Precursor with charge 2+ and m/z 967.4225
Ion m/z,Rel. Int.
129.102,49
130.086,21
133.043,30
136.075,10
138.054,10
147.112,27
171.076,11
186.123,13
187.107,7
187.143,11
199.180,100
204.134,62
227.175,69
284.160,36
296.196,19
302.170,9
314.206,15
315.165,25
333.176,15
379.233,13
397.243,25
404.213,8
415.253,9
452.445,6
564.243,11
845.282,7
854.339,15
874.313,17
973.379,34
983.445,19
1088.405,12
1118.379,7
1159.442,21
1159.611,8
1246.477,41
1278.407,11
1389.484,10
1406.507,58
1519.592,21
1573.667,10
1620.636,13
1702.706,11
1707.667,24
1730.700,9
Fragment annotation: y1 = 147.112 | y2 = 204.134 | y3 = 333.176 | y4 = 404.213 | y5 = 564.243 | y9 = 1088.405 | y10 = 1159.442 | y11 = 1246.477 | y12 = 1406.507 | y13 = 1519.592 | y14 = 1620.636 | y15 = 1707.667 | y15++ = 854.339 | b2 = 227.175 | b3 = 314.206 | b4 = 415.253 | b9 = 983.445 | b15 = 1730.700 | y1-H2O = 129.102 | y1-NH3 = 130.086 | y2-H2O = 186.123 | y2-NH3 = 187.107 | y3-H2O = 315.165 | y12-NH3 = 1389.484 | b3-H2O = 296.196 | b4-H2O = 397.243 | a2 = 199.180 | a15 = 1702.706 | internal-LST-H2O = 284.160 | internal-LST = 302.170 | imm C(cam) = 133.043
Top hit: LLSTLC[Carbamidomethyl]SADVC[Carbamidomethyl]QC[Carbamidomethyl]AEGK and a sodium ion in place of a proton (+21.982 Da), position not fixed by the fragments, 0.90
Taxon: Equus caballus
Observed mass: 1932.830 Da

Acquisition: The sample under study is from Equus caballus. Sample conditions: material: synovial fluid; extract: ProteoMiner depleted. The proteins underwent trypsin digestion. Mass spectrometer used: Q Exactive.